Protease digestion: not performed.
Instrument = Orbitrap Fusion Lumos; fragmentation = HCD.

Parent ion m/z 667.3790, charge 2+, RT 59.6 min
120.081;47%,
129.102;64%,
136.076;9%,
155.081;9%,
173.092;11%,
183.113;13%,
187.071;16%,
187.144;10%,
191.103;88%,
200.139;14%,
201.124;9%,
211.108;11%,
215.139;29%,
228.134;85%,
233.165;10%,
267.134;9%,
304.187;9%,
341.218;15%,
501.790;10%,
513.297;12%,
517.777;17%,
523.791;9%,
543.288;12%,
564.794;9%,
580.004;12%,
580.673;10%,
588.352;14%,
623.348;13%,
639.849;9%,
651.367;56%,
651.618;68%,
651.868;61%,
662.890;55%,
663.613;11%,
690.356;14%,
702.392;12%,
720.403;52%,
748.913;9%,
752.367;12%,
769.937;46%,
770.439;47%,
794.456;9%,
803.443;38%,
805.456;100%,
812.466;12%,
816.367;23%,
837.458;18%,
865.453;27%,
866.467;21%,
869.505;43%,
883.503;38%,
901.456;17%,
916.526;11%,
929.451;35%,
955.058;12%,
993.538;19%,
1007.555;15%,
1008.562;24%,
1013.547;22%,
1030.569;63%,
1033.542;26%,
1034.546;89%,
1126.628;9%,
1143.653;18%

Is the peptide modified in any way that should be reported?
No, nothing to report.

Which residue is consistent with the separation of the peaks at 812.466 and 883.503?
The match is alanine (A): gap 71.037, residue mass 71.037.

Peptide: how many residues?
12 residues in total.

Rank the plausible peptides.
LNITNKQAFITA
Chance of being right: 99%

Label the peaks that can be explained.
191.103 → y2
228.134 → b2
1030.569 → b9
120.081 → imm(F)
883.503 → b8
1013.547 → b9-NH3
866.467 → b8-NH3
993.538 → y9
1143.653 → b10
341.218 → b3
200.139 → a2
812.466 → b7
211.108 → b2-NH3
173.092 → y2-H2O
794.456 → b7-H2O
1126.628 → b10-NH3
304.187 → y3